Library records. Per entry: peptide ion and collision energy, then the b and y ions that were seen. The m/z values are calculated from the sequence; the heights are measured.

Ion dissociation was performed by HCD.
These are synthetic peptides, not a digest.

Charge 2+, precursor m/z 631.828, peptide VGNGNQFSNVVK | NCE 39
<pre>
m/z 147.11, Int. 85 (y1)
m/z 157.10, Int. 34 (b2)
m/z 246.18, Int. 85 (y2)
m/z 271.14, Int. 14 (b3)
m/z 328.16, Int. 9 (b4)
m/z 345.25, Int. 24 (y3)
m/z 442.20, Int. 10 (b5)
m/z 459.29, Int. 29 (y4)
m/z 546.32, Int. 100 (y5)
m/z 570.26, Int. 5 (b6)
m/z 693.39, Int. 85 (y6)
m/z 717.33, Int. 2 (b7)
m/z 821.45, Int. 24 (y7)
m/z 935.49, Int. 14 (y8)
m/z 992.52, Int. 24 (y9)
m/z 1017.47, Int. 3 (b10)
m/z 1106.56, Int. 4 (y10)
m/z 1163.58, Int. 15 (y11)
</pre>

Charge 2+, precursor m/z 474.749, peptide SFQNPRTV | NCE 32
<pre>
m/z 219.13, Int. 4 (y2)
m/z 235.11, Int. 18 (b2)
m/z 236.65, Int. 4 (y4²⁺)
m/z 357.70, Int. 1 (y6²⁺)
m/z 363.17, Int. 6 (b3)
m/z 375.24, Int. 4 (y3)
m/z 472.29, Int. 88 (y4)
m/z 586.33, Int. 75 (y5)
m/z 714.39, Int. 100 (y6)
m/z 730.36, Int. 1 (b6)
m/z 861.46, Int. 1 (y7)
</pre>

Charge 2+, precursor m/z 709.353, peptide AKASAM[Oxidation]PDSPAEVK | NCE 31
<pre>
m/z 147.11, Int. 19 (y1)
m/z 200.14, Int. 33 (b2)
m/z 246.18, Int. 33 (y2)
m/z 271.18, Int. 17 (b3)
m/z 358.21, Int. 11 (b4)
m/z 375.22, Int. 3 (y3)
m/z 429.25, Int. 11 (b5)
m/z 543.31, Int. 17 (y5)
m/z 576.28, Int. 25 (b6)
m/z 586.77, Int. 6 (b12²⁺)
m/z 609.79, Int. 3 (y12²⁺)
m/z 630.35, Int. 31 (y6)
m/z 673.83, Int. 11 (y13²⁺)
m/z 745.37, Int. 6 (y7)
m/z 788.36, Int. 11 (b8)
m/z 842.43, Int. 100 (y8)
m/z 875.39, Int. 8 (b9)
m/z 989.46, Int. 22 (y9)
m/z 1043.48, Int. 6 (b11)
m/z 1060.50, Int. 17 (y10)
m/z 1147.53, Int. 25 (y11)
m/z 1172.53, Int. 25 (b12)
m/z 1218.57, Int. 31 (y12)
m/z 1271.59, Int. 8 (b13)
</pre>

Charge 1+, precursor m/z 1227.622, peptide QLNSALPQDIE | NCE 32
<pre>
m/z 242.15, Int. 12 (b2)
m/z 356.19, Int. 7 (b3)
m/z 443.22, Int. 3 (b4)
m/z 504.23, Int. 8 (y4)
m/z 514.26, Int. 16 (b5)
m/z 601.28, Int. 100 (y5)
m/z 627.35, Int. 11 (b6)
m/z 714.37, Int. 14 (y6)
</pre>

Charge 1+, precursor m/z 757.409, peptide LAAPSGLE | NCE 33
<pre>
m/z 148.06, Int. 6 (y1)
m/z 185.13, Int. 9 (b2)
m/z 256.17, Int. 5 (b3)
m/z 261.14, Int. 3 (y2)
m/z 318.17, Int. 5 (y3)
m/z 353.22, Int. 2 (b4)
m/z 405.20, Int. 8 (y4)
m/z 497.27, Int. 8 (b6)
m/z 502.25, Int. 100 (y5)
m/z 573.29, Int. 28 (y6)
m/z 610.36, Int. 7 (b7)
</pre>

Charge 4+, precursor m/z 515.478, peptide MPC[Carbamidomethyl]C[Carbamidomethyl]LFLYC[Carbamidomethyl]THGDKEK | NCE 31
<pre>
m/z 147.11, Int. 12 (y1)
m/z 276.16, Int. 4 (y2)
m/z 357.18, Int. 3 (y6²⁺)
m/z 379.84, Int. 3 (y9³⁺)
m/z 404.25, Int. 8 (y3)
m/z 407.71, Int. 3 (y7²⁺)
m/z 417.53, Int. 2 (y10³⁺)
m/z 487.72, Int. 33 (y8²⁺)
m/z 519.28, Int. 2 (y4)
m/z 549.16, Int. 51 (b4)
m/z 569.25, Int. 100 (y9²⁺)
m/z 576.30, Int. 16 (y5)
m/z 625.80, Int. 77 (y10²⁺)
m/z 643.29, Int. 4 (y15³⁺)
m/z 662.25, Int. 56 (b5)
m/z 699.33, Int. 22 (y11²⁺)
m/z 713.36, Int. 17 (y6)
m/z 809.31, Int. 18 (b6)
m/z 814.41, Int. 19 (y7)
m/z 922.40, Int. 2 (b7)
m/z 974.44, Int. 17 (y8)
m/z 1137.50, Int. 6 (y9)
</pre>

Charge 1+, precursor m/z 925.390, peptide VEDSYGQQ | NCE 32
<pre>
m/z 147.08, Int. 100 (y1)
m/z 229.12, Int. 80 (b2)
m/z 332.16, Int. 54 (y3)
m/z 344.15, Int. 54 (b3)
m/z 431.18, Int. 68 (b4)
m/z 495.22, Int. 30 (y4)
</pre>

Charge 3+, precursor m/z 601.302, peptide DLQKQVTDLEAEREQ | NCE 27
<pre>
m/z 147.08, Int. 11 (y1)
m/z 229.12, Int. 54 (b2)
m/z 307.17, Int. 2 (b5²⁺)
m/z 316.65, Int. 3 (y5²⁺)
m/z 356.70, Int. 3 (b6²⁺)
m/z 357.18, Int. 10 (b3)
m/z 381.17, Int. 2 (y6²⁺)
m/z 407.23, Int. 10 (b7²⁺)
m/z 432.22, Int. 11 (y3)
m/z 437.72, Int. 4 (y7²⁺)
m/z 464.74, Int. 26 (b8²⁺)
m/z 485.27, Int. 5 (b4)
m/z 521.28, Int. 8 (b9²⁺)
m/z 561.26, Int. 31 (y4)
m/z 585.80, Int. 6 (b10²⁺)
m/z 613.33, Int. 15 (b5)
m/z 632.30, Int. 100 (y5)
m/z 712.40, Int. 26 (b6)
m/z 723.37, Int. 8 (y12²⁺)
m/z 761.34, Int. 71 (y6)
m/z 763.89, Int. 5 (b13²⁺)
m/z 787.39, Int. 25 (y13²⁺)
m/z 813.45, Int. 13 (b7)
m/z 828.42, Int. 14 (b14²⁺)
m/z 843.94, Int. 27 (y14²⁺)
m/z 874.43, Int. 15 (y7)
m/z 928.47, Int. 64 (b8)
m/z 989.45, Int. 18 (y8)
m/z 1041.56, Int. 13 (b9)
m/z 1090.50, Int. 5 (y9)
m/z 1170.60, Int. 3 (b10)
</pre>

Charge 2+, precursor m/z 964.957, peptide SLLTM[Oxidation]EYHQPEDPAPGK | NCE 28
<pre>
m/z 147.11, Int. 5 (y1)
m/z 201.12, Int. 6 (b2)
m/z 204.13, Int. 6 (y2)
m/z 301.19, Int. 100 (y3)
m/z 314.21, Int. 2 (b3)
m/z 372.22, Int. 3 (y4)
m/z 415.26, Int. 2 (b4)
m/z 469.28, Int. 93 (y5)
m/z 584.30, Int. 8 (y6)
m/z 808.36, Int. 9 (y14²⁺)
m/z 810.40, Int. 28 (y8)
m/z 854.40, Int. 2 (b7)
m/z 864.90, Int. 5 (y15²⁺)
m/z 921.44, Int. 7 (y16²⁺)
m/z 938.46, Int. 5 (y9)
m/z 991.46, Int. 9 (b8)
m/z 1075.52, Int. 7 (y10)
m/z 1119.51, Int. 22 (b9)
m/z 1238.58, Int. 2 (y11)
m/z 1345.61, Int. 2 (b11)
m/z 1367.62, Int. 2 (y12)
m/z 1460.64, Int. 24 (b12)
m/z 1628.73, Int. 6 (b14)
</pre>

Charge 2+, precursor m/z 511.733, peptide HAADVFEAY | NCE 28
<pre>
m/z 182.08, Int. 90 (y1)
m/z 209.10, Int. 7 (b2)
m/z 253.12, Int. 48 (y2)
m/z 280.14, Int. 3 (b3)
m/z 321.16, Int. 11 (b6²⁺)
m/z 382.16, Int. 2 (y3)
m/z 385.68, Int. 16 (b7²⁺)
m/z 395.17, Int. 11 (b4)
m/z 421.20, Int. 1 (b8²⁺)
m/z 494.24, Int. 66 (b5)
m/z 641.30, Int. 61 (b6)
m/z 770.35, Int. 100 (b7)
m/z 841.38, Int. 52 (b8)
</pre>

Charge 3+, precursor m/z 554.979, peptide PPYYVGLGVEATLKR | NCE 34
<pre>
m/z 175.12, Int. 80 (y1)
m/z 195.11, Int. 6 (b2)
m/z 259.18, Int. 11 (y4²⁺)
m/z 294.70, Int. 12 (y5²⁺)
m/z 303.21, Int. 16 (y2)
m/z 358.18, Int. 8 (b3)
m/z 359.22, Int. 12 (y6²⁺)
m/z 408.75, Int. 7 (y7²⁺)
m/z 416.30, Int. 26 (y3)
m/z 437.26, Int. 9 (y8²⁺)
m/z 517.35, Int. 50 (y4)
m/z 521.24, Int. 21 (b4)
m/z 522.31, Int. 8 (y10²⁺)
m/z 571.85, Int. 5 (y11²⁺)
m/z 588.38, Int. 73 (y5)
m/z 620.31, Int. 17 (b5)
m/z 653.38, Int. 9 (y12²⁺)
m/z 677.33, Int. 60 (b6)
m/z 717.43, Int. 100 (y6)
m/z 734.91, Int. 8 (y13²⁺)
m/z 783.44, Int. 11 (y14²⁺)
m/z 790.41, Int. 36 (b7)
m/z 816.49, Int. 11 (y7)
m/z 847.43, Int. 69 (b8)
m/z 873.52, Int. 32 (y8)
m/z 946.50, Int. 18 (b9)
m/z 1043.62, Int. 13 (y10)
m/z 1075.55, Int. 9 (b10)
m/z 1142.69, Int. 6 (y11)
</pre>